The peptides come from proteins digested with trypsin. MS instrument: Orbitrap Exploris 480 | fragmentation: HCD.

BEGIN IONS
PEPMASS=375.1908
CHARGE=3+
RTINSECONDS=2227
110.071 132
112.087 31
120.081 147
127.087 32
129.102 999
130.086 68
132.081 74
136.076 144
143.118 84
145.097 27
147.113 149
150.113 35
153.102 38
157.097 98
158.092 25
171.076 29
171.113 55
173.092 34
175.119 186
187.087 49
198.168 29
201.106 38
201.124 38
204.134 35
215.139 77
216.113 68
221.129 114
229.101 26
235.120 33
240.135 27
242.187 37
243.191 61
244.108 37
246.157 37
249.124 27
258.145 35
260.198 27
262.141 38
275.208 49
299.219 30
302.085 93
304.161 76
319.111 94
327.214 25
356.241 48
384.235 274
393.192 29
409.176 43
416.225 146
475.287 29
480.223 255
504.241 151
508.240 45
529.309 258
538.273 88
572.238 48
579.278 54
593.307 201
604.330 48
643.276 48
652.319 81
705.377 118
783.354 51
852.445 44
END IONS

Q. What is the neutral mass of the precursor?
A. Neutral mass: 1122.551 Da; formula: (m/z − 1.00728) × 3.

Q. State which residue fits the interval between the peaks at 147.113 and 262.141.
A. A difference of 115.028 is observed; it matches aspartate (D), residue mass 115.027.

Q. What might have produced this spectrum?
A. {"RGIGPAYM(ox)DK": "confident"}

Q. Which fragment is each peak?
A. 147.113 y1; 262.141 y2; 409.176 y3; 572.238 y4; 643.276 y5; 327.214 b3; 384.235 b4; 129.102 y1-H2O; 130.086 y1-NH3; 508.240 y4-CH4SO; 579.278 y5-CH4SO; 480.223 b9-H2O++; 299.219 a3; 356.241 a4; 112.087 immonium R-NH3; 136.076 immonium Y

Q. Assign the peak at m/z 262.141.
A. Ion y2 is the peak at m/z 262.141: the last 2 residues (DK), charge 1+.

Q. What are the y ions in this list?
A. y1, y2, y3, y4 and y5.

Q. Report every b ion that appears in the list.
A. b3 and b4.